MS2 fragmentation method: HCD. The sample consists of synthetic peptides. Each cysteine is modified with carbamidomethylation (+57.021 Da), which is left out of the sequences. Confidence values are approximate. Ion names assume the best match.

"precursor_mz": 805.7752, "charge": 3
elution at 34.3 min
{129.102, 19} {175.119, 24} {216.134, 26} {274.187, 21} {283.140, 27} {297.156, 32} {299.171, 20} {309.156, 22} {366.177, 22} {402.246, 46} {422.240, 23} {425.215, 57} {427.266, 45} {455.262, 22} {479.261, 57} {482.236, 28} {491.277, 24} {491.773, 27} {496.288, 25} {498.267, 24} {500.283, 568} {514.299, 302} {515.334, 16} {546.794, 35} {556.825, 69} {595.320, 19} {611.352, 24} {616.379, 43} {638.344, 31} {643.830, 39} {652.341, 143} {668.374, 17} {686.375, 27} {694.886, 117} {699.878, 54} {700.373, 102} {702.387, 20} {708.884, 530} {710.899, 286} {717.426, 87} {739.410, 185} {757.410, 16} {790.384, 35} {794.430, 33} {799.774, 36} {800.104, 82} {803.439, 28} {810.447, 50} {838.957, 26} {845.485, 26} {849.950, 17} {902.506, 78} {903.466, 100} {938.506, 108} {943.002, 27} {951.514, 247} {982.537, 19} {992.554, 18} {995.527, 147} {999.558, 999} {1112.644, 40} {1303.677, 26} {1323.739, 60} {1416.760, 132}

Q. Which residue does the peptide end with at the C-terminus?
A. The residue is arginine (R).

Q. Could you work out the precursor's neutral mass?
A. 2414.304 Da; that is (m/z − 1.00728) times 3.

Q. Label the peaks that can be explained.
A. y(1) at 175.119 | y(2) at 274.187 | y(3) at 402.246 | y(4) at 515.334 | y(5) at 616.379 | y(6) at 717.426 | y(7) at 845.485 | y(8) at 902.506 | y(9) at 999.558 | y(9)^2 at 500.283 | y(10) at 1112.644 | y(10)^2 at 556.825 | y(12) at 1323.739 | y(13)^2 at 710.899 | y(15)^2 at 803.439 | y(16)^2 at 838.957 | y(19)^2 at 951.514 | b(2) at 216.134 | b(6) at 514.299 | b(7) at 611.352 | b(8) at 668.374 | b(9) at 739.410 | b(10) at 810.447 | b(11) at 938.506 | b(12) at 995.527 | b(12)^2 at 498.267 | b(13)^2 at 546.794 | b(14)^2 at 595.320 | b(15) at 1303.677 | b(15)^2 at 652.341 | b(16) at 1416.760 | b(16)^2 at 708.884 | b(17)^2 at 757.410 | b(19)^2 at 849.950 | y(9)-NH3 at 982.537 | y(9)-H2O^2 at 491.277 | y(9)-NH3^2 at 491.773 | y(13)-NH3^2 at 702.387 | y(15)-H2O^2 at 794.430 | y(19)-NH3^2 at 943.002 | b(6)-H2O at 496.288 | b(15)-NH3^2 at 643.830 | b(16)-H2O^2 at 699.878 | b(16)-NH3^2 at 700.373 | prec-H2O^3 at 799.774 | prec-NH3^3 at 800.104 | int(QGP) at 283.140 | int(PGAA) at 297.156 | int(AGGL) at 299.171 | int(PPN) at 309.156 | int(GPPN) at 366.177 | int(PPNL) at 422.240 | int(PGAAQ) at 425.215 | int(PNLPG) at 479.261 | int(PGAAQG) at 482.236

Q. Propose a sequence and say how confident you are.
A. SKAGGLPGAAQGPPNLPGQTTIQVR, 0.99

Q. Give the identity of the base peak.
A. The signal at m/z 999.558 is annotated y(9): the last 9 residues (PGQTTIQVR), charge 1+.